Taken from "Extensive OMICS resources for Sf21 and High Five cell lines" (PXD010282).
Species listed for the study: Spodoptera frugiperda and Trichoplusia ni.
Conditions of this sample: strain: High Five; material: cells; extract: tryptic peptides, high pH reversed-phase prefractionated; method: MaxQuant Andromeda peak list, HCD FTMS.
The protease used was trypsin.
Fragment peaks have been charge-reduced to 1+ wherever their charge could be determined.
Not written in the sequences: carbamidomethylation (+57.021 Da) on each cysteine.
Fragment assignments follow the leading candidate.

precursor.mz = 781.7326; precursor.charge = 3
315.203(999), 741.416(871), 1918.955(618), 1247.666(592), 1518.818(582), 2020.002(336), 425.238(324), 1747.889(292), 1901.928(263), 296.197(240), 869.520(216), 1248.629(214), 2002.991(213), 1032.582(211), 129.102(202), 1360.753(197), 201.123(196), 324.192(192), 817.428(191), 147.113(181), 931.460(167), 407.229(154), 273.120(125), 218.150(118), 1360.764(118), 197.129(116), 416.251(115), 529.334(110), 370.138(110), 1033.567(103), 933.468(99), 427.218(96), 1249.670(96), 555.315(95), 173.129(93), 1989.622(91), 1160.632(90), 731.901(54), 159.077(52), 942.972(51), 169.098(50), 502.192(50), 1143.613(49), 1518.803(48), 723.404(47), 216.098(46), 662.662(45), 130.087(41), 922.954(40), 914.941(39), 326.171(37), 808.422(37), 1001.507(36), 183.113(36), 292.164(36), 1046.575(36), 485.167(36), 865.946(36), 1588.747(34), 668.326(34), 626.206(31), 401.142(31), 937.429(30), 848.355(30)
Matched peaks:
147.113: y1+ +K
218.150: y2+ +A
315.203: y3+ +P
416.251: y4+ +T
529.334: y5+ +L
741.416: y7+ +PD
1032.582: y9+ +YK
1160.632: y10+ +Q
1247.666: y11+ +S
1360.753: y12+ +L
1518.818: y14+ +GT
817.428: y15++ +D
1747.889: y16+ +N
1918.955: y18+ +GN
2020.002: y19+ +T
324.192: b3+ +[Gln->pyro-Glu]-QLV
425.238: b4+ +T
129.102: y1-H2O+
130.087: y1-NH3+
201.123: y2-NH3+
723.404: y7-H2O+
1143.613: y10-NH3+
808.422: y15-H2O++
922.954: y17-NH3++
1901.928: y18-NH3+
2002.991: y19-NH3+
1001.507: y19-H2O++
407.229: b4-H2O+
197.129: a2+
296.197: a3+
159.077: internal-TG
169.098: internal-PA
216.098: internal-SQ
273.120: internal-TGN
292.164: internal-YK
326.171: internal-PDL
401.142: internal-GNND
427.218: internal-PDLT
Best hit: [Gln->pyro-Glu]-QLVTGNNDGTLSQYKPDLTPAK
Match confidence: confident, 99%
Modifications: cyclisation to pyroglutamate on the N-terminus
Elemental formula: C102H163N27O36
Monoisotopic mass: 2342.1754 Da
Precursor error: +0.2 ppm
Matched intensity: 80%
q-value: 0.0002
Protein match: Nuclear pore complex protein Nup214 (LOC113491935, A0A7E5V9H4)
Residues: 183-204
Stretches of unproven order: Q1-V3, G5-N6, G9-T10, Y14-K15, P16-D17